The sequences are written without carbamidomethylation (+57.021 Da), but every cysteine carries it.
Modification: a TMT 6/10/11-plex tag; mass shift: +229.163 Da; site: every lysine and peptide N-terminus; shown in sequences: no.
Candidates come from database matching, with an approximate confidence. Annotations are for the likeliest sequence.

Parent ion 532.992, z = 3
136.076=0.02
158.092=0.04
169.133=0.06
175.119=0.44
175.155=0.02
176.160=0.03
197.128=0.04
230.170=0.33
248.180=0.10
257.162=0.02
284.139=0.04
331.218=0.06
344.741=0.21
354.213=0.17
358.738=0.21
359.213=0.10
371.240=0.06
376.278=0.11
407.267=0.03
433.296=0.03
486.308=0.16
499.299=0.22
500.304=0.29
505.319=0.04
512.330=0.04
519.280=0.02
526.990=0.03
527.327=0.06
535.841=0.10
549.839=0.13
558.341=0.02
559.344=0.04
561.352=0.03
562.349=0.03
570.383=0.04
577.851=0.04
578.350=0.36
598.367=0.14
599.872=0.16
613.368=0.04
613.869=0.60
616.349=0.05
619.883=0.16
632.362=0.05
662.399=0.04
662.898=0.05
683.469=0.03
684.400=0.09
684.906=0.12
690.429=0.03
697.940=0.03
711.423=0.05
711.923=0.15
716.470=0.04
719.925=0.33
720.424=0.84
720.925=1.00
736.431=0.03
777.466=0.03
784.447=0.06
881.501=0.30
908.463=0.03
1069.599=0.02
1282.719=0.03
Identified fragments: y1-17 at 158.09, internal-PV-28 at 169.13, y1 at 175.12, internal-PV at 197.13, tag ion at 230.17, y2-17 at 257.16, internal-PW at 284.14, a1 at 331.22, y3-17 at 354.21, b2^2+ at 358.74, b1 at 359.21, y3 at 371.24, b3^2+ at 407.27, y5 at 499.30, b4^2+ at 500.30, parent-18^3+ at 526.99, parent-18^3+ isotope at 527.33, b5^2+ at 549.84, b6^2+ at 578.35, y6 at 598.37, b7^2+ at 613.87, y9^2+ at 619.88, b8^2+ at 662.40, b8^2+ isotope at 662.90, b9^2+ at 711.92, b2 at 716.47, y7 at 784.45, y8 at 881.50
Interpretation: EKPWVGAPVR - 0.99
Chemical formula: C69[13C]8H123N17[15N]2O17; Matched intensity: 51%; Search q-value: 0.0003; Order not fixed by the main ion series: none

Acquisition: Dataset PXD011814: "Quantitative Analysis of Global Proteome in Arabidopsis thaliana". This sample is of Arabidopsis thaliana origin. Sample conditions: material: seedling. Protease: trypsin. Acquisition details: instrument Q Exactive, fragmentation HCD.